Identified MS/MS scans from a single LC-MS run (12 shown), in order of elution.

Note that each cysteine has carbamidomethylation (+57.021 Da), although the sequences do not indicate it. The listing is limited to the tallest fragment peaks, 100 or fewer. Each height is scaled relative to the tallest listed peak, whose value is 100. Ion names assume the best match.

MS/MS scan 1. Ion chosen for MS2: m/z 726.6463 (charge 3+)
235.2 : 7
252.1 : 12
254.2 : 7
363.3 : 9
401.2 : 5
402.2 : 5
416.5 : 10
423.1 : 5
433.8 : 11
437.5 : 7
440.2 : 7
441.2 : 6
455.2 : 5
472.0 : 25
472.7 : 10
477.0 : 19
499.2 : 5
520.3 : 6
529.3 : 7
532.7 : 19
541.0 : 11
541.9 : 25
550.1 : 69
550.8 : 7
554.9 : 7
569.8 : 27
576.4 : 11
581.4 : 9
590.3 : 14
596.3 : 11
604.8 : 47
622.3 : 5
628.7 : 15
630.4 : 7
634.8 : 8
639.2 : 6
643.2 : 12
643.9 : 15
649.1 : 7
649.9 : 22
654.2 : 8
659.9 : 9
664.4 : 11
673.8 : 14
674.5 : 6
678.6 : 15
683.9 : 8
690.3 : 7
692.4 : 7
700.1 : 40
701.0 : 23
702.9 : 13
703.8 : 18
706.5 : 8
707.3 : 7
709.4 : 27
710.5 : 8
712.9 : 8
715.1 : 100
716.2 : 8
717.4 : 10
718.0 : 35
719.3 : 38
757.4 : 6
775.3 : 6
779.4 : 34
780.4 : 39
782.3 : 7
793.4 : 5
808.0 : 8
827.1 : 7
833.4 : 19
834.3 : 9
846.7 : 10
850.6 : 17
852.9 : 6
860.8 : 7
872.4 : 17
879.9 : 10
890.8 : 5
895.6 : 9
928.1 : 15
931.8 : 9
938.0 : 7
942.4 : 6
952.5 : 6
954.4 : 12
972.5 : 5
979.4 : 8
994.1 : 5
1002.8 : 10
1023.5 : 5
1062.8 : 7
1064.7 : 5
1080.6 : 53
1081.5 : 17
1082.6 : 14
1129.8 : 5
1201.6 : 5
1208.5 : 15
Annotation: 401.2 y3; 529.3 y5; 779.4 y7; 1023.5 y9; 1080.6 y10; 1208.5 y11; 604.8 y11++; 954.4 y17++; 719.3 b6; 833.4 b7; 550.1 b9++; 700.1 b12++; 938.0 b17++; 440.2 y4-H2O; 254.2 b2-NH3; 499.2 b4-H2O; 952.5 b8-H2O; 942.4 a8; 541.0 y10++ or b9-H2O++; 834.3 b7 iso1; 1081.5 y10 iso1
Ranked matches: {"NRDMSDNHKGEDYSAGPER": "firm, 99%"}

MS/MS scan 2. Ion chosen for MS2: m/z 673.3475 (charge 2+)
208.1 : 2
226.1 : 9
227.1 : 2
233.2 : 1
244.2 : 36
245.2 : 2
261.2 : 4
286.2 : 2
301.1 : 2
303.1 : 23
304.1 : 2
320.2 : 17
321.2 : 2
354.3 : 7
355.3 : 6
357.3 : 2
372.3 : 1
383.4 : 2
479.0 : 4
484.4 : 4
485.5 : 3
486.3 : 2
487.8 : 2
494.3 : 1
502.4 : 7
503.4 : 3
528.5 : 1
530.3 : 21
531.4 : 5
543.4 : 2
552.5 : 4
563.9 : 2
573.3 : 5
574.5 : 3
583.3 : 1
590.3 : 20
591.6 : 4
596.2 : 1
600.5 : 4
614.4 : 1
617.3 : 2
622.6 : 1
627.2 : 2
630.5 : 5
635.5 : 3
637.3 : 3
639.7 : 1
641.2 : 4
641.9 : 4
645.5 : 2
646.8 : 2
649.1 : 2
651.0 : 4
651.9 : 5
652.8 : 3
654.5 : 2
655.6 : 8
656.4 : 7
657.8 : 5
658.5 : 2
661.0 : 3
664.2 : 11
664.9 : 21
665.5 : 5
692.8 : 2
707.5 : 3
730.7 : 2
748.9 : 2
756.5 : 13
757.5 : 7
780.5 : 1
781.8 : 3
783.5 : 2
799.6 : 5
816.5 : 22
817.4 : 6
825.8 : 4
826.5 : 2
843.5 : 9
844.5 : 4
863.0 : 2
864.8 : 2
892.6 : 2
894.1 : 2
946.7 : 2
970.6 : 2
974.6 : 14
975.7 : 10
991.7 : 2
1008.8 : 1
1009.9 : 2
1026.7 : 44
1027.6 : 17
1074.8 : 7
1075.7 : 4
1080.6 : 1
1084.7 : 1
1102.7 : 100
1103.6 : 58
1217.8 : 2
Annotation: 244.2 y2; 590.3 y5; 816.5 y7; 1026.7 y9; 320.2 b2; 530.3 b4; 756.5 b6; 843.5 b7; 974.6 b8; 1102.7 b9; 226.1 y2-H2O; 354.3 y3-H2O; 573.3 y5-NH3; 303.1 b2-NH3; 502.4 a4; 664.2 precursor-H2O++; 531.4 b4 iso1; 757.5 b6 iso1; 817.4 y7 iso1; 844.5 b7 iso1; 975.7 b8 iso1; 1027.6 y9 iso1; 1103.6 b9 iso1
Ranked matches: {"YRPIPESMQPK": "firm, 99%"}

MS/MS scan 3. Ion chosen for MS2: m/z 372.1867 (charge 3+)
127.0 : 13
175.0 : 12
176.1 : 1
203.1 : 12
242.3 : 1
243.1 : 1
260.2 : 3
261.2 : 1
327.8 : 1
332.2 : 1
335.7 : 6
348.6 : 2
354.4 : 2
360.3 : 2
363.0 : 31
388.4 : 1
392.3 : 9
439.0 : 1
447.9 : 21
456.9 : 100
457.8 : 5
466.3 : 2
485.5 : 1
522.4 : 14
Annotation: 335.7 y5++; 392.3 y6++; 456.9 y7++; 522.4 y8++; 348.6 y8+++; 203.1 b2; 466.3 y4-H2O; 447.9 y7-H2O++; 175.0 y1 or a2
Ranked matches: {"AMELWHTAR": "firm, 99%"}

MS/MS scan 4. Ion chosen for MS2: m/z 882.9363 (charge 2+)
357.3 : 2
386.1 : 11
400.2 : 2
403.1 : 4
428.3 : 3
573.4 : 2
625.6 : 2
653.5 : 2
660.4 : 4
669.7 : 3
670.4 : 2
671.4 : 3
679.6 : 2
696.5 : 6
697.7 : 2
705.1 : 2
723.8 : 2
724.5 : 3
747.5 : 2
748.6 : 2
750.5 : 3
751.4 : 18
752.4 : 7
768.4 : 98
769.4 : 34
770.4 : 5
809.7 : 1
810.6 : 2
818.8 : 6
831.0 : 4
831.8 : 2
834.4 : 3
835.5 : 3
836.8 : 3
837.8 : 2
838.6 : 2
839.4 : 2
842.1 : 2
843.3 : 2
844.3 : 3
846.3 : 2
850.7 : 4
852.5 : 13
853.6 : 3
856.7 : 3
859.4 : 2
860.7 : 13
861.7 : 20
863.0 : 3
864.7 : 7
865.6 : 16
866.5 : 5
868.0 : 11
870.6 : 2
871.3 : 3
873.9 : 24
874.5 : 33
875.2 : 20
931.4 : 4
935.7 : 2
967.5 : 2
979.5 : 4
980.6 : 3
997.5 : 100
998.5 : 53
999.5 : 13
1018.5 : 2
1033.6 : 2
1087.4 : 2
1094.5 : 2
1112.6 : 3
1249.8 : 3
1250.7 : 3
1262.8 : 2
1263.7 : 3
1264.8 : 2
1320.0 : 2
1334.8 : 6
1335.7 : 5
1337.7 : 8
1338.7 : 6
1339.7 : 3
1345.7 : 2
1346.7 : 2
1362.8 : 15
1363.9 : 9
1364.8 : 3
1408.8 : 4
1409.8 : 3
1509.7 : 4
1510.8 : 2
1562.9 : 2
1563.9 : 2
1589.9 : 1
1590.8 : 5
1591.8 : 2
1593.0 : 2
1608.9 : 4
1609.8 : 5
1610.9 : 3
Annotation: 403.1 y3; 573.4 y5; 660.4 y6; 747.5 y7; 834.4 y8; 997.5 y9; 1112.6 y10; 1337.7 y12; 1408.8 y13; 1509.7 y14; 1608.9 y15; 428.3 b4; 768.4 b7; 931.4 b8; 1018.5 b9; 1249.8 b12; 1362.8 b13; 386.1 y3-NH3; 979.5 y9-H2O; 750.5 b7-H2O; 751.4 b7-NH3; 1345.7 b13-NH3; 1562.9 a15; 873.9 precursor-H2O++; 752.4 b7-NH3 iso1; 769.4 b7 iso1; 998.5 y9 iso1; 1250.7 b12 iso1; 1338.7 y12 iso1; 1346.7 b13-NH3 iso1; 1363.9 b13 iso1; 1409.8 y13 iso1; 1510.8 y14 iso1; 1609.8 y15 iso1
Ranked matches: {"RVTAPQDYSSSGLPMR": "firm, 99%"}

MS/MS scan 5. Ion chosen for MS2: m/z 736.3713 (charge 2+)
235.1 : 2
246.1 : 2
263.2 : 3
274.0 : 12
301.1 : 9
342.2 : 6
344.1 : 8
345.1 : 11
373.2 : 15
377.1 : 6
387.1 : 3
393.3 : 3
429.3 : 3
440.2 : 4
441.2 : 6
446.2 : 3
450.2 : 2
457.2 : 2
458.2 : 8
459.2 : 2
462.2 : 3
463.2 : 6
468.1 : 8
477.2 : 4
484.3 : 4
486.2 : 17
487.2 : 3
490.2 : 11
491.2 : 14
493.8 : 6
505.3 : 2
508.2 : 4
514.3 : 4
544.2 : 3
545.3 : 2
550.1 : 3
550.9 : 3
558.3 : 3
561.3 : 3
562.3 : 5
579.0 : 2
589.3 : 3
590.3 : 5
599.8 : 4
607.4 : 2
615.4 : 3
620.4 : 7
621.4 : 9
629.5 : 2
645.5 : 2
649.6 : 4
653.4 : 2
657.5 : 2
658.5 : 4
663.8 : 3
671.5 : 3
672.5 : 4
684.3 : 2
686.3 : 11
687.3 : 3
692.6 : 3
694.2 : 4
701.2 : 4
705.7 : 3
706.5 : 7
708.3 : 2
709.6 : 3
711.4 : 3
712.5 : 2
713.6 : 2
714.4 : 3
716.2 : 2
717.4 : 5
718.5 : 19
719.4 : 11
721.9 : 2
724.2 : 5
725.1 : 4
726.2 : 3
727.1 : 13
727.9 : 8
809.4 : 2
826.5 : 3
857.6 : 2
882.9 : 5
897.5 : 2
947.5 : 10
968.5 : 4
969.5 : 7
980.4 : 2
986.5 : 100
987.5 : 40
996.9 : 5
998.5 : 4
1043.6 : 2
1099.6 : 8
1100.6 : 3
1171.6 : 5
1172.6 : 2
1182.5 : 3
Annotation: 301.1 y3; 429.3 y4; 615.4 y5; 986.5 y8; 1099.6 y9; 686.3 y12++; 274.0 b3; 373.2 b4; 486.2 b5; 1043.6 b9; 1171.6 b10; 969.5 y8-NH3; 468.1 b5-H2O; 246.1 a3; 345.1 a4; 458.2 a5; 727.1 precursor-H2O++; 487.2 b5 iso1; 987.5 y8 iso1; 1100.6 y9 iso1; 1172.6 b10 iso1
Ranked matches: {"TGDVIPCNWKPGK": "firm, 99%"}

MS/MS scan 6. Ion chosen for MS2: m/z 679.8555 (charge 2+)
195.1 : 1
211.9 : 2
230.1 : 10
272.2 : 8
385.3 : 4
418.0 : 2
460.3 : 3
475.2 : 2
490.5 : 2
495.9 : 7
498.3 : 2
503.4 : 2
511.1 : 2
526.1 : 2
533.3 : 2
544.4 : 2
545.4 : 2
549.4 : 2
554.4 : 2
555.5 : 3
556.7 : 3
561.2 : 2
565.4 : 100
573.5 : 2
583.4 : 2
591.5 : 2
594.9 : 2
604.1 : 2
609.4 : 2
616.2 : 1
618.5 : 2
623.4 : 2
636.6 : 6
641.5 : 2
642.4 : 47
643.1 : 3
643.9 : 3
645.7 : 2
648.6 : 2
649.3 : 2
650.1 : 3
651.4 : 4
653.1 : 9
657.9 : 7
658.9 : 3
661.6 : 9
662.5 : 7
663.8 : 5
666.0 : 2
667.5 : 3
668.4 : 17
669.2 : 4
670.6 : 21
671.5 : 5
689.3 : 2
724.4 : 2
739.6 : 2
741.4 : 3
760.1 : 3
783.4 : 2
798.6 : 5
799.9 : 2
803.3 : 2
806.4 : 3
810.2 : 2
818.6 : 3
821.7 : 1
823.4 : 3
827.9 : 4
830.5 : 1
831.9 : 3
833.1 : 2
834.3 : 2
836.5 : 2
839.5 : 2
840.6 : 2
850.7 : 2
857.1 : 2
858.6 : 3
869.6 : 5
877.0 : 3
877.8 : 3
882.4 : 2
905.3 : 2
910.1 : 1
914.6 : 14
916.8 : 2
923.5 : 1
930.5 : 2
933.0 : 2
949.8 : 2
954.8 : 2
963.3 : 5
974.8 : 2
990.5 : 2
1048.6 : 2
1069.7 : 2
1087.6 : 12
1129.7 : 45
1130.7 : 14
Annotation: 272.2 y2; 385.3 y3; 498.3 y4; 798.6 y7; 869.6 y8; 1129.7 y10; 565.4 y10++; 230.1 b2; 1087.6 b10; 1130.7 y10 iso1
Ranked matches: {"TQPYAQGDLIPR": "firm, 99%"}

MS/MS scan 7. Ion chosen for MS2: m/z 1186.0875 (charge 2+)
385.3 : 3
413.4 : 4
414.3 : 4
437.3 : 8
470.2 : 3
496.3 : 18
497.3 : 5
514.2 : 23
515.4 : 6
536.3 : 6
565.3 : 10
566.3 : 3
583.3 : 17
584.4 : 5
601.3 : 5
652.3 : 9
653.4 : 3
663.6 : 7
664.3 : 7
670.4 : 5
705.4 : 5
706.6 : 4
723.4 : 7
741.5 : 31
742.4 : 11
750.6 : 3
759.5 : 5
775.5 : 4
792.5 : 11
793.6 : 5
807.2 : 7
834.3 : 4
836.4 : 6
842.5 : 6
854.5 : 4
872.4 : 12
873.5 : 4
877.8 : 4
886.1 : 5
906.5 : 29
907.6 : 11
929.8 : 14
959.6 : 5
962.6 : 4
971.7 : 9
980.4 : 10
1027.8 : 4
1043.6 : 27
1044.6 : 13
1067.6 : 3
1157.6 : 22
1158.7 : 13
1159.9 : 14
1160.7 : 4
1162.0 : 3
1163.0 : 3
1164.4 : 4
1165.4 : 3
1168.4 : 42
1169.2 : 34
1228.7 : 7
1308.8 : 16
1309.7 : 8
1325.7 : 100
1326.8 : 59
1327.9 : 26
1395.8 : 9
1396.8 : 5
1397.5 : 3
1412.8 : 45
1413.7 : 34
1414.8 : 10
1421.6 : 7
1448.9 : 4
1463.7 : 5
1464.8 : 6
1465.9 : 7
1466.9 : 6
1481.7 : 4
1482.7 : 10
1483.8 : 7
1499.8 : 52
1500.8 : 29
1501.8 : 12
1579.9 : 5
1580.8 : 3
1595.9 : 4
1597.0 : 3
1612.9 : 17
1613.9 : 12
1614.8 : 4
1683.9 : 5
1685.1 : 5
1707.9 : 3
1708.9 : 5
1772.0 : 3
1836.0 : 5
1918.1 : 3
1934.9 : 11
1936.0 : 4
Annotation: 437.3 y3; 536.3 y4; 664.3 y5; 792.5 y6; 906.5 y7; 1043.6 y8; 1157.6 y9; 1228.7 y10; 1325.7 y11; 663.6 y11++; 1412.8 y12; 1499.8 y13; 750.6 y13++; 1612.9 y14; 1683.9 y15; 842.5 y15++; 886.1 y16++; 929.8 y17++; 980.4 y18++; 413.4 b4; 514.2 b5; 601.3 b6; 759.5 b8; 872.4 b9; 959.6 b10; 1465.9 b15; 1579.9 b16; 1707.9 b17; 1836.0 b18; 1934.9 b19; 775.5 y6-NH3; 1308.8 y11-NH3; 1395.8 y12-NH3; 1481.7 y13-H2O; 1482.7 y13-NH3; 1595.9 y14-NH3; 496.3 b5-H2O; 583.3 b6-H2O; 670.4 b7-H2O; 854.5 b9-H2O; 385.3 a4; 741.5 b8-H2O or y13-H2O++; 515.4 b5 iso1; 793.6 y6 iso1; 873.5 b9 iso1; 907.6 y7 iso1; 1044.6 y8 iso1; 1158.7 y9 iso1; 1309.7 y11-NH3 iso1; 1326.8 y11 iso1; 1396.8 y12-NH3 iso1; 1413.7 y12 iso1; 1466.9 b15 iso1; 1483.8 y13-NH3 iso1; 1500.8 y13 iso1; 1580.8 b16 iso1; 1597.0 y14-NH3 iso1; 1613.9 y14 iso1; 1685.1 y15 iso1; 1936.0 b19 iso1
Ranked matches: {"(-17.03)-QSTLTSSALSSPANHNQQVVYR": "firm, 99%"}

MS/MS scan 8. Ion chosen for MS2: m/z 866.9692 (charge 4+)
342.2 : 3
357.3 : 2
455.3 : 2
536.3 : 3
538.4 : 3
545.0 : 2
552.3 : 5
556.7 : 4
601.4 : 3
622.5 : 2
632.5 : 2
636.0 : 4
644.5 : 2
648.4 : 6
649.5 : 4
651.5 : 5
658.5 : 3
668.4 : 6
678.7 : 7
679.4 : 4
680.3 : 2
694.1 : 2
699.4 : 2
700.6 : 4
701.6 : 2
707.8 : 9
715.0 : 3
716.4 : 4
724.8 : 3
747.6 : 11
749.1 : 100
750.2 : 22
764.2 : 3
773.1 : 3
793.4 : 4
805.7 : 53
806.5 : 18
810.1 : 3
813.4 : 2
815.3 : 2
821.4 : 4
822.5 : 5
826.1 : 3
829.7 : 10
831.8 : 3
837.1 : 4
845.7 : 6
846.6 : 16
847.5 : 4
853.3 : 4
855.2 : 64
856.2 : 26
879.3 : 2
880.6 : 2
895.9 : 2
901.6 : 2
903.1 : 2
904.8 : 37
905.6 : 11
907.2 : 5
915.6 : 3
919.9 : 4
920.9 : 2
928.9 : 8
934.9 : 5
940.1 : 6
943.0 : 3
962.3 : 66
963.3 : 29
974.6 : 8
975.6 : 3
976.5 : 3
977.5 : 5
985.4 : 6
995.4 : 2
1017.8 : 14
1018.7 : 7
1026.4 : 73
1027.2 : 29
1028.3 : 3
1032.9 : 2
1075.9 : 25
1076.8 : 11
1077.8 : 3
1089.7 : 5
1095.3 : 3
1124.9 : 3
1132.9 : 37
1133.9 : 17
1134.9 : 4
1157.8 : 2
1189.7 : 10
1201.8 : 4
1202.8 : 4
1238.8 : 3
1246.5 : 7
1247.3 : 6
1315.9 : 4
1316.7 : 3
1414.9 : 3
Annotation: 749.1 y13++; 805.7 y14++; 855.2 y15++; 904.8 y16++; 962.3 y17++; 1026.4 y18++; 1075.9 y19++; 1132.9 y20++; 648.4 b5; 747.6 b6; 846.6 b7; 974.6 b8; 1201.8 b10; 1315.9 b11; 1414.9 b12; 707.8 b12++; 829.7 b14++; 847.5 b7 iso1; 975.6 b8 iso1; 1316.7 b11 iso1
Ranked matches: {"YKNEIVVQNINVQDVVIPASESRPEQIVQR": "firm, 99%"}

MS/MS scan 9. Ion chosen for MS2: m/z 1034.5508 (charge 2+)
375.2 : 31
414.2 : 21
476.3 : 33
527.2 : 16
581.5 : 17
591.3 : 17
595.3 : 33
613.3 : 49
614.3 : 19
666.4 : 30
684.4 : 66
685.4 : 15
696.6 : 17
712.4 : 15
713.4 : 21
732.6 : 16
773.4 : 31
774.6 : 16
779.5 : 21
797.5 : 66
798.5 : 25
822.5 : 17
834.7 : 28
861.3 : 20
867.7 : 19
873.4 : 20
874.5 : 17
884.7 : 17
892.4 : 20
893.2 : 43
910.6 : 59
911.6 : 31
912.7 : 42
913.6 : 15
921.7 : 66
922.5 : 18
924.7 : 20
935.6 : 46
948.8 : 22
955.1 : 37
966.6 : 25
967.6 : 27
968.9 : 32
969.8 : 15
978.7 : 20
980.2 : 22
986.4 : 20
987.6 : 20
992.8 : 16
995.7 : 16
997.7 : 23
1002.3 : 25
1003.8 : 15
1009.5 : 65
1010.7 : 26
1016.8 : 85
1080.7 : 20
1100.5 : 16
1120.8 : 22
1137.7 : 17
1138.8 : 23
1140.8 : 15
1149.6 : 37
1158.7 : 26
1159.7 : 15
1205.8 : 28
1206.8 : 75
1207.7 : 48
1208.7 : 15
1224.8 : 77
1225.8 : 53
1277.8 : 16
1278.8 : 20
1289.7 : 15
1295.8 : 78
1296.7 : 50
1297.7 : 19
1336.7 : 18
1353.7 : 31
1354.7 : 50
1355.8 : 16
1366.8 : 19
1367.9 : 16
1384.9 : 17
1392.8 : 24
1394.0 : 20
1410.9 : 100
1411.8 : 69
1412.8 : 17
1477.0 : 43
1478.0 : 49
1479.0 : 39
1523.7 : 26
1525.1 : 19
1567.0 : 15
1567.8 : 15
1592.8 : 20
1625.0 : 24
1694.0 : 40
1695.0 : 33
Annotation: 375.2 y3; 476.3 y4; 613.3 y5; 684.4 y6; 797.5 y7; 910.6 y8; 1009.5 y9; 1137.7 y10; 1224.8 y11; 1295.8 y12; 1410.9 y13; 1625.0 y15; 893.2 y16++; 921.7 y17++; 773.4 b7; 1158.7 b11; 1384.9 b13; 1592.8 b15; 1694.0 b16; 779.5 y7-H2O; 1277.8 y12-H2O; 1278.8 y12-NH3; 1392.8 y13-H2O; 1366.8 b13-H2O; 614.3 y5 iso1; 685.4 y6 iso1; 774.6 b7 iso1; 798.5 y7 iso1; 911.6 y8 iso1; 1159.7 b11 iso1; 1225.8 y11 iso1; 1296.7 y12 iso1; 1367.9 b13-H2O iso1; 1394.0 y13-H2O iso1; 1411.8 y13 iso1; 1695.0 b16 iso1
Ranked matches: {"LLGCTIDASQVLLAHTPMK": "firm, 99%"}

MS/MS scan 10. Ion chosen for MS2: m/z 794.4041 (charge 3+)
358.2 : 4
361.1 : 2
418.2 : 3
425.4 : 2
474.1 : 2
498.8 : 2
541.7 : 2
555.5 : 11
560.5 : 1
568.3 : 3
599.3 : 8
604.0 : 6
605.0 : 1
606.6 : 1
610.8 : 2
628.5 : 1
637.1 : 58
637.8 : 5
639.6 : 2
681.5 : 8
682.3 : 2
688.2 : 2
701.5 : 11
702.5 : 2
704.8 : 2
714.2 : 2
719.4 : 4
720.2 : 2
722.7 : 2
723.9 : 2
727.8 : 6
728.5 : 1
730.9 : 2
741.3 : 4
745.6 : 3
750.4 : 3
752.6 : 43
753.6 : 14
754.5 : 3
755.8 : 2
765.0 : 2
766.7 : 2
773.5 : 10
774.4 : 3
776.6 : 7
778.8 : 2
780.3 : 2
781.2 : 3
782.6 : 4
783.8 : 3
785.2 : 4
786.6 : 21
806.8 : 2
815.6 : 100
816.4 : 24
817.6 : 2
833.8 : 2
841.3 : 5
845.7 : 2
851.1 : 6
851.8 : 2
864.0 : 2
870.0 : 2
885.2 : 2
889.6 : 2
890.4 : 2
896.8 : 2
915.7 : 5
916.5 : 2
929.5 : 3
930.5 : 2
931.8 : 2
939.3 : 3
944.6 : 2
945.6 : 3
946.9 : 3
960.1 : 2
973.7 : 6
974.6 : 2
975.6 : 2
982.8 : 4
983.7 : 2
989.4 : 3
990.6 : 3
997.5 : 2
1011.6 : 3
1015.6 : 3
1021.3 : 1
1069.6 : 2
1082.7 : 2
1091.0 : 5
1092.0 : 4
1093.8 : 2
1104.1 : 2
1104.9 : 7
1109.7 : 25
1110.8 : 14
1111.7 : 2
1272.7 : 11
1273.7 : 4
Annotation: 418.2 y3; 701.5 y5; 1015.6 y8; 1272.7 y10; 637.1 y10++; 851.1 y14++; 568.3 b5; 681.5 b6; 752.6 b7; 1109.7 b10; 555.5 b10++; 604.0 b11++; 719.4 b13++; 889.6 b16++; 982.8 b17++; 815.6 y13++ or y6; 682.3 b6 iso1; 702.5 y5 iso1; 753.6 b7 iso1; 1110.8 b10 iso1; 1273.7 y10 iso1
Ranked matches: {"RQGLLLAPPYPCAENPWGWR": "firm, 99%"}

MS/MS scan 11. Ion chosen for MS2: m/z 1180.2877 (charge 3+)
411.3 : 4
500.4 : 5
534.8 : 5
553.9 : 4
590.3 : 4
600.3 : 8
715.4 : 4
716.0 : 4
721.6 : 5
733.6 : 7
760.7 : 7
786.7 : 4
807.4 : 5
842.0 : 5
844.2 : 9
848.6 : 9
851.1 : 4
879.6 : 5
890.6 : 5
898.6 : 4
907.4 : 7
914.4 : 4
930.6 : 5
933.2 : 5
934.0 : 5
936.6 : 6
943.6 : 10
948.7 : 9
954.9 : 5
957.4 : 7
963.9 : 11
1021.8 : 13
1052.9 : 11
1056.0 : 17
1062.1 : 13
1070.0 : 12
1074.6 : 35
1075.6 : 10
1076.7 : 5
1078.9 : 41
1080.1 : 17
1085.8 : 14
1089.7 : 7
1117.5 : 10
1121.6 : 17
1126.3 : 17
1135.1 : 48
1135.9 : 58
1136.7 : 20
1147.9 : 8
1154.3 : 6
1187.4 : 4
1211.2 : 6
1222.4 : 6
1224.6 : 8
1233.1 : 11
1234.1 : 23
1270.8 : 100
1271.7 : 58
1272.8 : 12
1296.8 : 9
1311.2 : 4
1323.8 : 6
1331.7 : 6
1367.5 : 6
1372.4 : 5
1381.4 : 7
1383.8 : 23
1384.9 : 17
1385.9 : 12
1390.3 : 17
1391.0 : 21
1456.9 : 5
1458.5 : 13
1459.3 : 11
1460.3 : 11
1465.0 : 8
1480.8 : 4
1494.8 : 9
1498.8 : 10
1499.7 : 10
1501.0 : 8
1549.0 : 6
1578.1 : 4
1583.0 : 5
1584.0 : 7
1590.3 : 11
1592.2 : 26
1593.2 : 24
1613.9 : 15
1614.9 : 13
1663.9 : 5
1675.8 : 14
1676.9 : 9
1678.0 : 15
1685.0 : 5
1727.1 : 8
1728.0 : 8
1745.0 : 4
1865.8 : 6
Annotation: 1074.6 y10; 1270.8 y12; 1383.8 y13; 1498.8 y14; 1613.9 y15; 1727.1 y16; 1296.8 y23++; 1458.5 y26++; 1592.2 y29++; 848.6 b9; 963.9 b18++; 1078.9 b20++; 1135.1 b21++; 1233.1 b23++; 1590.3 b30++; 1480.8 y14-H2O; 1080.1 y20-H2O++; 1126.3 b21-H2O++; 1070.0 b20-H2O++ or b20-NH3++; 1075.6 y10 iso1; 1271.7 y12 iso1; 1384.9 y13 iso1; 1499.7 y14 iso1; 1614.9 y15 iso1; 1728.0 y16 iso1
Ranked matches: {"LTAAPVAHSVWQTTLVHIDDLPVPVASMVEGER": "good, 90%"}

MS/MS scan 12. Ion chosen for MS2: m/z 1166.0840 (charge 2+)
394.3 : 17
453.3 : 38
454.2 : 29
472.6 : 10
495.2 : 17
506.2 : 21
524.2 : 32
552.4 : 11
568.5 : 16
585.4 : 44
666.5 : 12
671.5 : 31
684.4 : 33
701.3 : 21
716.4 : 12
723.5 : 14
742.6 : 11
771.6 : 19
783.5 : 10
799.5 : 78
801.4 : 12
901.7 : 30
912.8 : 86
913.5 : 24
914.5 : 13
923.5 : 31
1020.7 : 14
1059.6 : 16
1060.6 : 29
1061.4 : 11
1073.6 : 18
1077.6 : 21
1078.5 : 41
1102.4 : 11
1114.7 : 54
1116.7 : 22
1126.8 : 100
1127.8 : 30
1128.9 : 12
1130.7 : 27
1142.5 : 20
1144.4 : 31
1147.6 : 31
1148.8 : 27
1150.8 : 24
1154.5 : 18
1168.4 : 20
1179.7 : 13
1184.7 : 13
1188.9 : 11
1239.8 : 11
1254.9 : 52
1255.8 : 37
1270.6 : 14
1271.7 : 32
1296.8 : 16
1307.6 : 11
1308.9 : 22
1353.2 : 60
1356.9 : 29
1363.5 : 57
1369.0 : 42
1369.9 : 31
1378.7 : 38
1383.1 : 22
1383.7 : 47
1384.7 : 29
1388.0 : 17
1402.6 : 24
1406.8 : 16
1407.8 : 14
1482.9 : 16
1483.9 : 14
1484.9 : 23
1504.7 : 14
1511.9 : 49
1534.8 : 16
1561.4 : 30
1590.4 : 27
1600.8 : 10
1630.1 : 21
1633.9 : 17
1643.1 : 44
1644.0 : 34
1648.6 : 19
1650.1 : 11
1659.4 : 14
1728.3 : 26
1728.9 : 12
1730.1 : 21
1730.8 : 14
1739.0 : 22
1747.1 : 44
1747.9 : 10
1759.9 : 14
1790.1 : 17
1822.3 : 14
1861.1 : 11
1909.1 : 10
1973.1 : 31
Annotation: 472.6 y4; 585.4 y5; 684.4 y6; 799.5 y7; 912.8 y8; 1126.8 y10; 1254.9 y11; 1482.9 y13; 1643.1 y14; 1790.1 y15; 1861.1 y16; 1077.6 b9; 1747.1 b15; 1973.1 b17; 568.5 y5-NH3; 666.5 y6-H2O; 453.3 b4-H2O; 524.2 b5-H2O; 671.5 b6-H2O; 1059.6 b9-H2O; 1728.9 b15-H2O; 1127.8 y10 iso1; 1255.8 y11 iso1; 1483.9 y13 iso1; 1644.0 y14 iso1; 1747.9 b15 iso1
Ranked matches: {"EPEDAFCDIQTIIDVLLSPR": "firm, 99%"}

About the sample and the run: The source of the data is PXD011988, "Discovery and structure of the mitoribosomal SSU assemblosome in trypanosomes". Material from Trypanosoma brucei brucei TREU927 was analysed. The sample: strain: TREU927; material: affinity-purified mitoribosomal small subunit assembly intermediate. The peptides come from proteins digested with trypsin. Which instrument? LTQ Orbitrap Elite. MS2 resolution: low (0.5 m/z tolerance).